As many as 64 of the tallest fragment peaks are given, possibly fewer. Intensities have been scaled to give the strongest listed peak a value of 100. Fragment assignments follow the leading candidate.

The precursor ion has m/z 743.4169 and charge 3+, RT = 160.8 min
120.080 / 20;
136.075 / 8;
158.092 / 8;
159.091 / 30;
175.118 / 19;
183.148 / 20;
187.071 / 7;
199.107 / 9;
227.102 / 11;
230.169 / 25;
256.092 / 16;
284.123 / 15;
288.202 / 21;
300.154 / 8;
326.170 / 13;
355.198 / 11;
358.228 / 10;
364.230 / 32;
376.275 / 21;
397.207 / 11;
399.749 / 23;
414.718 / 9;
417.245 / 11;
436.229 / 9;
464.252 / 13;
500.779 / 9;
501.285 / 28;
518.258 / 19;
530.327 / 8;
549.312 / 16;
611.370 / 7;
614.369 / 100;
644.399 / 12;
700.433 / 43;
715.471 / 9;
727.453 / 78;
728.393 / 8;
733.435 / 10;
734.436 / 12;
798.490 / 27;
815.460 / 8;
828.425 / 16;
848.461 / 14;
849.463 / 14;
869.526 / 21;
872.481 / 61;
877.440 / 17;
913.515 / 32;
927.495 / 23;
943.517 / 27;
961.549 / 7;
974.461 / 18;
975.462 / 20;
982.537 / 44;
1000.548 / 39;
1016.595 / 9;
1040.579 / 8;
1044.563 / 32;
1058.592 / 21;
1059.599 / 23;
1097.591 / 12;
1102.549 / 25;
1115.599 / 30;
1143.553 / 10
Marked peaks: 175.118: y1, 288.202: y2, 417.245: y3, 530.327: y4, 700.433: y6, 815.460: y7, 872.481: y8, 943.517: y9, 1044.563: y10, 1115.599: y11, 501.285: b3, 614.369: b4, 727.453: b5, 798.490: b6, 913.515: b7, 1000.548: b8, 158.092: y1-NH3, 1097.591: y11-H2O, 982.537: b8-H2O, 187.071: AN[Deamidated] internal, 300.154: IAN[Deamidated] internal, 230.169: whole tag
Peptide: [TMT6plex]-AAELIAN[Deamidated]SLATAGDGLIELR [high]
Modifications: a TMT 6/10/11-plex tag on the N-terminus and deamidation on N7
Elemental formula: C94[13C]4H167N24[15N]O33
Share of listed intensity explained: 52%
Bond coverage: 16 of 19
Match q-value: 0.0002
Source protein: Prohibitin (PHB, A8WA76)
Position in protein: 220-239
Organism: Felis catus
Residues whose order the peaks leave open: A1-E3, G15-L16

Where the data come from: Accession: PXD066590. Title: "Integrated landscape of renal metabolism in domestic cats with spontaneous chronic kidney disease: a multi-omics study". This one is from Felis catus. Experimental condition: material: kidney cortex. The proteins underwent trypsin digestion. Recorded on Orbitrap Fusion Lumos.